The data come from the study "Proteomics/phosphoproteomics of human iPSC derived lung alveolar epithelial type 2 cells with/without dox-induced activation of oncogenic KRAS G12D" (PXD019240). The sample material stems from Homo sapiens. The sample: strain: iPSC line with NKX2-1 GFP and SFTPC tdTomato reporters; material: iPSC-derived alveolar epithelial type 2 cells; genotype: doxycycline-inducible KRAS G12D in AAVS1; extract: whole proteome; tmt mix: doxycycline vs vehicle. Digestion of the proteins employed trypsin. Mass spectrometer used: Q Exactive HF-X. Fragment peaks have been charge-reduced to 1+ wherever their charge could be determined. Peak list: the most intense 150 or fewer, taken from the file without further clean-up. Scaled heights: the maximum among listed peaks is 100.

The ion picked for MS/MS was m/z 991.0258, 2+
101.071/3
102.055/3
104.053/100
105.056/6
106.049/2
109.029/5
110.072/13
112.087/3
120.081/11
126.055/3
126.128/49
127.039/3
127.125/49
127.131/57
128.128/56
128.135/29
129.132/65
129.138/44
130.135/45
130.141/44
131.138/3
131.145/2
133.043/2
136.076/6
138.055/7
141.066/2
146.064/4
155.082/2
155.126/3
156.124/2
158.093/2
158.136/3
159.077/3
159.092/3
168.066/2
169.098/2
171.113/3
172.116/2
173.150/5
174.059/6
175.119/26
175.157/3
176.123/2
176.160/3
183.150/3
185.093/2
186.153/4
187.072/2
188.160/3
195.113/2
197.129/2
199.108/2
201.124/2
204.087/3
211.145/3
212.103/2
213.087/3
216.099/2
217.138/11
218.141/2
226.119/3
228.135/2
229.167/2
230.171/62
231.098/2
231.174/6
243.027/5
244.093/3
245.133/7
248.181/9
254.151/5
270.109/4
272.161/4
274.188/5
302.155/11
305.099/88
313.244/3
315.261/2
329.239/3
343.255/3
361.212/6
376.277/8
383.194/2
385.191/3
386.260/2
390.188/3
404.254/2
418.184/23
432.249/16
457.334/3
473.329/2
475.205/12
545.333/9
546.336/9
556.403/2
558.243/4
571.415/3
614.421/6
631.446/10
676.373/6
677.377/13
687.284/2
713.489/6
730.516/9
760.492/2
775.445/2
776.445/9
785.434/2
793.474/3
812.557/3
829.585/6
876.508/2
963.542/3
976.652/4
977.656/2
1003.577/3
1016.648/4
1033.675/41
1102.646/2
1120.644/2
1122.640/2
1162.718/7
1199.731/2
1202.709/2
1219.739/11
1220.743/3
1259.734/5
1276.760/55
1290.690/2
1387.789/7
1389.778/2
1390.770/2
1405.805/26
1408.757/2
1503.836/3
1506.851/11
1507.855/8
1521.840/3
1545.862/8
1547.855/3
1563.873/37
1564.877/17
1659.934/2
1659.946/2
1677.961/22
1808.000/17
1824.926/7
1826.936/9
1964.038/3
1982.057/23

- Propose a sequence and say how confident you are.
    [Acetyl]-MMLGTEGGEGFVVK[TMT6plex]VR (99%)

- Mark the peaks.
  - Imm-E, 102.055
- Imm-M, 104.053
- Imm-M isotope, 105.056
- Imm-R-NH3, 112.087
- Imm-F, 120.081
- tag reporter, 126.128
- tag reporter, 127.125
- tag reporter, 127.131
- tag reporter, 128.128
- tag reporter, 128.135
- tag reporter, 129.132
- tag reporter, 129.138
- tag reporter, 130.135
- tag reporter, 130.141
- tag reporter, 131.138
- tag reporter, 131.145
- internal GT-H2O, 141.066
- a1+, 146.064
- y1-NH3+, 158.093
- internal GT, 159.077
- internal LG, 171.113
- b1+, 174.059
- y1+, 175.119
- y1+ isotope, 176.123
- internal EG, 187.072
- internal TE-H2O, 213.087
- internal ML-CO, 217.138
- internal ML-CO isotope, 218.141
- whole tag, 230.171
- internal TE, 231.098
- whole tag isotope, 231.174
- internal EGG, 244.093
- internal ML, 245.133
- internal LGT-H2O, 254.151
- internal LGT, 272.161
- y2+, 274.188
- internal MLG, 302.155
- b2+, 305.099
- a3+, 390.188
- b3+, 418.184
- internal VK[TMT6plex], 457.334
- b4+, 475.205
- internal VVK[TMT6plex], 556.403
- b5-H2O+, 558.243
- y3-NH3+, 614.421
- y3+, 631.446
- b6-H2O+, 687.284
- y4-NH3+, 713.489
- y4+, 730.516
- y5-NH3+, 812.557
- y5+, 829.585
- y6+, 976.652
- y6+ isotope, 977.656
- y7-NH3+, 1016.648
- y7+, 1033.675
- y8+, 1162.718
- y9-NH3+, 1202.709
- y9+, 1219.739
- y9+ isotope, 1220.743
- y10-NH3+, 1259.734
- y10+, 1276.760
- y11-H2O+, 1387.789
- y11+, 1405.805
- y12+, 1506.851
- y12+ isotope, 1507.855
- y13-H2O+, 1545.862
- y13+, 1563.873
- y13+ isotope, 1564.877
- y14-NH3+, 1659.934
- y15+, 1808.000

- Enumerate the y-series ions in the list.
  y1, y2, y3, y4, y5, y6, y7, y8, y9, y10, y11, y12, y13 and y15.